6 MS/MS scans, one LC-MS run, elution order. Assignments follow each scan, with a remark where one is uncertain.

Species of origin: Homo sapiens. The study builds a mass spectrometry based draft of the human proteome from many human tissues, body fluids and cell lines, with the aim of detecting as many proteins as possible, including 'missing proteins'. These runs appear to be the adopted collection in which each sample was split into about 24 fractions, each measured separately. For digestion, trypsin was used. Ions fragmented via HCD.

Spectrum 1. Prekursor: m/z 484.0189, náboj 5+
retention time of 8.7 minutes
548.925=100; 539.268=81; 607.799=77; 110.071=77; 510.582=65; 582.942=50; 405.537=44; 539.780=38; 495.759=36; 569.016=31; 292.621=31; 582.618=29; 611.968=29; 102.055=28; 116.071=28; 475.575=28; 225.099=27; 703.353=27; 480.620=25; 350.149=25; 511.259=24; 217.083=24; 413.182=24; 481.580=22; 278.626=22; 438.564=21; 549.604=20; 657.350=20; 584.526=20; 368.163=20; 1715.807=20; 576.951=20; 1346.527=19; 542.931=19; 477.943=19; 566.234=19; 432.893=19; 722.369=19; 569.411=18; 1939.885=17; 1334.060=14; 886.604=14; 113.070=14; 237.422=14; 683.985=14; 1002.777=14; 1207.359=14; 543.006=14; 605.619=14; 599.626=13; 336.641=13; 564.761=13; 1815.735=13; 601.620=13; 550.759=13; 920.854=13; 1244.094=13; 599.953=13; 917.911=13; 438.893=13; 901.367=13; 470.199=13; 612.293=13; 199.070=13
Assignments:
- y15^3, 548.925
- y10^2, 539.268
- y11^2, 607.799
- immonium H, 110.071
- y14^3, 510.582
- y11^3, 405.537
- y9^2, 495.759
- b5^2, 292.621
- y16^3, 582.618
- immonium E, 102.055
- a1, 116.071
- int(SH), 225.099
- prec-NH3^5, 480.620
- b3-H2O, 350.149
- int(SE), 217.083
- y13^3, 481.580
- y12^3, 438.564
- b3, 368.163
- b5-H2O, 566.234
- int(SE-H2O), 199.070
Rank 1: [+42.0106]-TSHSESTDSEVHSGGSHRPHSR (90%)
Molecular formula: C95H146N36O39; Bonds covered: 10 of 21; Protein: Filaggrin-2 (FLG2, Q5D862); Organism: Homo sapiens

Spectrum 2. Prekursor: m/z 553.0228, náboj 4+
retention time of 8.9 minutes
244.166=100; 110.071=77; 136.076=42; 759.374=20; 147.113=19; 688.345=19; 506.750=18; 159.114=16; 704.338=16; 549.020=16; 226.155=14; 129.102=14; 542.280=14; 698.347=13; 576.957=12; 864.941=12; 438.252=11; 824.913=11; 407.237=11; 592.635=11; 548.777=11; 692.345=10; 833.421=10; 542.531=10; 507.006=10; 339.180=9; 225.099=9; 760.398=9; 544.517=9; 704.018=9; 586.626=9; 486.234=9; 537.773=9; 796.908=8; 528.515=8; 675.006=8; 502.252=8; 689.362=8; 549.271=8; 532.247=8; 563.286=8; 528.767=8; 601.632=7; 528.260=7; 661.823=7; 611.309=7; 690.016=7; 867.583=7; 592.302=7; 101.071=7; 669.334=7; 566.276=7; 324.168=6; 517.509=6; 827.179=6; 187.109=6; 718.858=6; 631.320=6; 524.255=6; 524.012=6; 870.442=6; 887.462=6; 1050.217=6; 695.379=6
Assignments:
- y2, 244.166
- immonium H, 110.071
- immonium Y, 136.076
- y7, 759.374
- y1, 147.113
- y6, 688.345
- a2, 159.114
- y2-H2O, 226.155
- y1-H2O, 129.102
- b9^2, 542.280
- y3, 407.237
- int(SH), 225.099
- y9-NH3^2, 486.234
- y13^3, 502.252
- y10^2, 563.286
- y11-NH3^2, 611.309
- immonium Q, 101.071
- b3, 324.168
- b2, 187.109
- y5, 631.320
Rank 1: VSHRHSEHIHTQAGSHYPK isolated at M+1 (75%); else VSHRHSEHIHTQ[+0.9840]AGSHYPK (10%)
Either deamidation, or the instrument picked a heavier isotope.
Protein: Filaggrin-2 (FLG2, Q5D862); Organism: Homo sapiens

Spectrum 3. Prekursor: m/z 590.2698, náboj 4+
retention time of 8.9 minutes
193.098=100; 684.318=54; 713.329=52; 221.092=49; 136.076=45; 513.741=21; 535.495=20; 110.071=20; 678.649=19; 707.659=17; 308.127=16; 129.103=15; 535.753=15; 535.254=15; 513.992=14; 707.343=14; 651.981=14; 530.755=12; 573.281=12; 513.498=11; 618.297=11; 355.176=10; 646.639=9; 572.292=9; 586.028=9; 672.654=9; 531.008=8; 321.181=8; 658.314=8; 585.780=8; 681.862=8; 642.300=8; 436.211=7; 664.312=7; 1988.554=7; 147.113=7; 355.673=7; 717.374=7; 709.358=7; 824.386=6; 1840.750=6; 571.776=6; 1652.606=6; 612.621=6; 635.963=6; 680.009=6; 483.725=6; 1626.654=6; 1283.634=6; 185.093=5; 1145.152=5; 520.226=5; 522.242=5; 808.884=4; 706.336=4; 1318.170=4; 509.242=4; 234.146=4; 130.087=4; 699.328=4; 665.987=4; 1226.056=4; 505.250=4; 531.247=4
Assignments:
- a2, 193.098
- y17^3, 684.318
- y18^3, 713.329
- b2, 221.092
- immonium Y, 136.076
- immonium H, 110.071
- b3, 308.127
- y1-H2O, 129.103
- y15^3, 618.297
- y6^2, 355.176
- y5, 572.292
- prec-H2O^4 13C, 586.028
- y3, 321.181
- prec-H2O^4, 585.780
- y11-H2O^2, 642.300
- y1, 147.113
- int(SP), 185.093
- b9-H2O^2, 520.226
- y2, 234.146
- y1-NH3, 130.087
- y9^2, 505.250
Rank 1: GYSPTHREEEYGKN[+0.9840]HHNSSK (45%); else GYSPTHREEEYGKNHHN[+0.9840]SSK (30%); else GYSPTHREEEYGKNHHNSSK isolated at M+1 (10%)
Protein: Filaggrin (FLG, P20930); Organism: Homo sapiens

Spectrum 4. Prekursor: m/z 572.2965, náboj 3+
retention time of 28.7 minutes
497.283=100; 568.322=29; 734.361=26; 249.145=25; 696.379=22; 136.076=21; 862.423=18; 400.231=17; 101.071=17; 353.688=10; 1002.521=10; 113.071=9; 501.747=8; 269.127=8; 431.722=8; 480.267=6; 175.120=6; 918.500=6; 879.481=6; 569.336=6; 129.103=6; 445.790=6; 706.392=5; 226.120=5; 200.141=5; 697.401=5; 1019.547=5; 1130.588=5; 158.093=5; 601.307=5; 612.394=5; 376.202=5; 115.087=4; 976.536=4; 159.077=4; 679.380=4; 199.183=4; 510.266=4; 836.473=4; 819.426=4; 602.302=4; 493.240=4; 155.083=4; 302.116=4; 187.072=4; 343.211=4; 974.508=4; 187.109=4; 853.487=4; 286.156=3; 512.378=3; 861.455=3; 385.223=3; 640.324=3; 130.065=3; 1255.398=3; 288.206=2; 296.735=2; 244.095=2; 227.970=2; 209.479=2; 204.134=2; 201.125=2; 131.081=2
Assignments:
- y5, 497.283
- y6, 568.322
- b5, 734.361
- y5^2, 249.145
- y7, 696.379
- immonium Y, 136.076
- b6, 862.423
- y4, 400.231
- immonium Q, 101.071
- b7-NH3^2, 501.747
- b6^2, 431.722
- y1, 175.120
- int(APG), 226.120
- y1-NH3, 158.093
- b7^2, 510.266
- int(PG), 155.083
- int(DW), 302.116
- y3, 343.211
- b4^2, 286.156
- b3, 385.223
Rank 1: IRDWYQR[+0.9840]QAPGPAR (95%)
Molecular formula: C76H115N25O21; Bonds covered: 10 of 13; Protein: Keratin, type I cytoskeletal 17 (KRT17, Q04695); Organism: Homo sapiens

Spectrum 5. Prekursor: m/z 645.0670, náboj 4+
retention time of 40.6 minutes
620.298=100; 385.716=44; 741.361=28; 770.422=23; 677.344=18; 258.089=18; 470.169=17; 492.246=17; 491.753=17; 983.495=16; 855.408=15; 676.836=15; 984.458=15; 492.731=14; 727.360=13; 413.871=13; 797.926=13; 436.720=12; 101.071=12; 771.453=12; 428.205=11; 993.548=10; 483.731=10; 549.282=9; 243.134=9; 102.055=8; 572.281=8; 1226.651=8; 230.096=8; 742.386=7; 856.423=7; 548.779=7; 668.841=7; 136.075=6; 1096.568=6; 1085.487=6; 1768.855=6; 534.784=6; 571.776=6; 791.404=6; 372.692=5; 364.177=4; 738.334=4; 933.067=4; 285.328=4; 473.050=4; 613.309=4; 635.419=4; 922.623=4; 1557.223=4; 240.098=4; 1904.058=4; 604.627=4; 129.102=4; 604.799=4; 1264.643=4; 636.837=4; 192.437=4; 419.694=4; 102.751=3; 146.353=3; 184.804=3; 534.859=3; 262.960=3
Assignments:
- y11^2, 620.298
- y7^2, 385.716
- y13^2, 741.361
- y7, 770.422
- int(PC[+57.0215]), 258.089
- int(PC[+57.0215]PD), 470.169
- y9^2, 491.753
- b7, 855.408
- y12^2, 676.836
- y11^3, 413.871
- immonium Q, 101.071
- b7^2, 428.205
- b9^2 13C, 549.282
- int(LE), 243.134
- immonium E, 102.055
- int(PC[+57.0215]-CO), 230.096
- b9^2, 548.779
- immonium Y, 136.075
- y10^2, 571.776
- b6^2, 364.177
- b7-NH3^2, 419.694
Rank 1: PLHSYEQQLELPC[+57.0215]PDPSTPGRR (90%)
Molecular formula: C111H173N33O36S; Bonds covered: 8 of 21; Protein: Mucin-6 (MUC6, Q6W4X9); Organism: Homo sapiens

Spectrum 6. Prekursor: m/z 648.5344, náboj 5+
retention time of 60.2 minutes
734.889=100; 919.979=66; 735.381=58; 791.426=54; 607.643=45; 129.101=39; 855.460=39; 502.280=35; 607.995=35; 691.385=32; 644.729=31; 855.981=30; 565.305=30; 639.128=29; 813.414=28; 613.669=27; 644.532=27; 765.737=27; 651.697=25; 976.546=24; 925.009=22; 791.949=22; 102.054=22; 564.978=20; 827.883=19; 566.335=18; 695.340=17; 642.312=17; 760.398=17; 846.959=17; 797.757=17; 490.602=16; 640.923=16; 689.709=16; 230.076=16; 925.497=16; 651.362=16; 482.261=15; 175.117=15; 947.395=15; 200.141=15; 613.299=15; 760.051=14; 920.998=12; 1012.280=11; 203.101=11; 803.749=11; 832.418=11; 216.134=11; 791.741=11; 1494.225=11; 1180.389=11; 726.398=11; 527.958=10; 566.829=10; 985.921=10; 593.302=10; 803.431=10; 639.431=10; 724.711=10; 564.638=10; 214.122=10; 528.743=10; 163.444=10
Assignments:
- y12^2, 734.889
- y15^2, 919.979
- y13^2, 791.426
- y14^2, 855.460
- y8^2, 502.280
- y11^2, 691.385
- b7-H2O, 813.414
- y15^3, 613.669
- y19^3, 765.737
- y16^3 13C, 651.697
- a1, 102.054
- y9^2, 566.335
- y14-NH3^2, 846.959
- y16^3, 651.362
- b4-H2O, 482.261
- y1, 175.117
- y13^3, 527.958
- y20^3, 803.431
Rank 1: [+42.0106]-SKELTTEIDNNIEQISSYKSEITELRR (90%)
Molecular formula: C137H228N38O52; Bonds covered: 11 of 26; Protein: Keratin, type I cytoskeletal 10 (KRT10, P13645); Organism: Homo sapiens